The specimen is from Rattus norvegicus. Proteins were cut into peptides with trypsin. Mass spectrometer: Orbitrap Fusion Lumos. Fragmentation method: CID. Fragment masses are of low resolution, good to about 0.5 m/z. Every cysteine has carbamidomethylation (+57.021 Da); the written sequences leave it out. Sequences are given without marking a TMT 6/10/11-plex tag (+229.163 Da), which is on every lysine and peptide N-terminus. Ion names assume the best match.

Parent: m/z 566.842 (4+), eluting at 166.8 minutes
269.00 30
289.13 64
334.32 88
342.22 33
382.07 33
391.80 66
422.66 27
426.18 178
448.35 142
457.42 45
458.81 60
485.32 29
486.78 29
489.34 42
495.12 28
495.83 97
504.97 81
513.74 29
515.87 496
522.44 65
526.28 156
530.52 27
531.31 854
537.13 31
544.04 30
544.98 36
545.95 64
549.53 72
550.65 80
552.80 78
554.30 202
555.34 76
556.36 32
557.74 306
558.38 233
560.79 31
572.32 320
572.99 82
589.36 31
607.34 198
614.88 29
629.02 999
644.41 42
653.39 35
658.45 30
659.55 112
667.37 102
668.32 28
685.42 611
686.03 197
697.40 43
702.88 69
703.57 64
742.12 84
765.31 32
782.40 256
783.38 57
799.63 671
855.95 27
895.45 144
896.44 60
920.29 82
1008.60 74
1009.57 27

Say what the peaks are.
- y2 +NR, 289.13
- y3 +H, 426.18
- y4 +Q, 554.30
- y5 +L, 667.37
- y5++, 334.32
- y6 +D, 782.40
- y7 +L, 895.45
- y7++, 448.35
- y8 +L, 1008.60
- y8++, 504.97
- y13+++, 531.31
- b4++, 458.81
- b5++ +N, 515.87
- b6++ +L, 572.32
- b7++ +L, 629.02
- b8++ +L, 685.42
- b9++ +L, 742.12
- b10++ +D, 799.63
- b12++ +LQ, 920.29
- b13+++ +H, 659.55
- y8-H2O++, 495.83
- y4 isotope, 555.34
- y5 isotope, 668.32
- y6 isotope, 783.38
- y7 isotope, 896.44
- y8 isotope, 1009.57

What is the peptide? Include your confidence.
SKLENLLLLDLQHNR - 99%

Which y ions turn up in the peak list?
y2, y3, y4, y5, y6, y7, y8 and y13.

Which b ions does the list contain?
b4, b5, b6, b7, b8, b9, b10, b12 and b13.

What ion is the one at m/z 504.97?
Assignment for m/z 504.97: y8++, i.e. the last 8 residues (LLDLQHNR), charge 2+.